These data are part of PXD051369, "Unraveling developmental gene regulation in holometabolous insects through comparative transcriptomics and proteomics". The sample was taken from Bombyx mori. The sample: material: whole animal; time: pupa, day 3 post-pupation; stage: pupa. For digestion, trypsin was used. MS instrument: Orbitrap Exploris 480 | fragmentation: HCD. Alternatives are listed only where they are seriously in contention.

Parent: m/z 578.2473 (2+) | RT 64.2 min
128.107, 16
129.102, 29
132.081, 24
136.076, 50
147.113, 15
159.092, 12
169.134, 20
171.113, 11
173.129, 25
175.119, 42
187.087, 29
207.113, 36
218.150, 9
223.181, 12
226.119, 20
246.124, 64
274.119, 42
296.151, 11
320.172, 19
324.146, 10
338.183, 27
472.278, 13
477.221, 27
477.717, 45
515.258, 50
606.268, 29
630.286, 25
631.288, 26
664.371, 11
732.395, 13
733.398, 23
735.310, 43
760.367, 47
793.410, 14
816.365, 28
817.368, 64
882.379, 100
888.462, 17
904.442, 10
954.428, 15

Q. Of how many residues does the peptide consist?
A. Residue count: 9.

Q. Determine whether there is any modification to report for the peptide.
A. Yes, it is modified: carbamidomethylation on C7.

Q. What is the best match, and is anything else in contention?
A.
* SWFEEAC(+57.02)AR, 99%

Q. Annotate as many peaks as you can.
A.
- imm(W), 159.092
- y1, 175.119
- a2, 246.124
- b2, 274.119
- y4, 477.221
- y5, 606.268
- y6, 735.310
- y7, 882.379

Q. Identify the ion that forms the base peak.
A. The signal at m/z 882.379 corresponds to y7, namely the last 7 residues (FEEACAR), charge 1+.

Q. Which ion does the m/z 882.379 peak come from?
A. m/z 882.379 is assigned as y7, that is, the last 7 residues (FEEACAR), charge 1+.

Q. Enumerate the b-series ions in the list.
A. b2.

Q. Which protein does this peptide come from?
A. Pyridoxine/pyridoxamine 5'-phosphate oxidase (PNPO, Q1PCB0), residues 59 to 67 (not unique: other genes encoding it, 1).